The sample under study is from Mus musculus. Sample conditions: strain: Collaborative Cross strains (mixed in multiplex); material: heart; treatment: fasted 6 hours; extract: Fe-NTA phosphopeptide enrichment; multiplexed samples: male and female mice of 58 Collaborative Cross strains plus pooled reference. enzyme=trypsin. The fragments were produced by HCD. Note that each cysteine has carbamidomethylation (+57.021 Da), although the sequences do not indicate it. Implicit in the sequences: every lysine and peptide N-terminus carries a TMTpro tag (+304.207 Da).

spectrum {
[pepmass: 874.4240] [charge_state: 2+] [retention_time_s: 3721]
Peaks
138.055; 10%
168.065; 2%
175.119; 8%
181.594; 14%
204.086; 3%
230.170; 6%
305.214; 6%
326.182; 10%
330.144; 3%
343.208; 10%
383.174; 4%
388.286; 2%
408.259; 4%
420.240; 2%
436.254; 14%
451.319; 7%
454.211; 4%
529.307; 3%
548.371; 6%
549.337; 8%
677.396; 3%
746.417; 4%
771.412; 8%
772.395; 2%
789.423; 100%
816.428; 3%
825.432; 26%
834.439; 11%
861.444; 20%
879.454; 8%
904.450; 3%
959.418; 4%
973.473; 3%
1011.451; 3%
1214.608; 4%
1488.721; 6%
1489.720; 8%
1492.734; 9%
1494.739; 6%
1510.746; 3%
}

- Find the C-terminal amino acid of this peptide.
  Arginine [R].

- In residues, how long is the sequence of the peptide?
  12 residues in total.

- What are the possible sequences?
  {"MLQS[Phospho]DPYSVPAR": 0.99}

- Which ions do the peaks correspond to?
    175.119 y_1
  305.214 whole tag
  326.182 y_3-17
  343.208 y_3
  408.259 a_1
  436.254 b_1
  529.307 y_5
  549.337 b_2
  677.396 b_3
  746.417 b_4-98
  771.412 y_7-18
  772.395 y_7-17
  789.423 y_7
  825.432 p-98^2
  861.444 b_5-98
  904.450 y_8
  959.418 b_5
  973.473 y_9-98
  1214.608 y_11-98

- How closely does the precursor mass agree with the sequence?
  A theoretical m/z of 874.4241 puts the error at -0.1 ppm.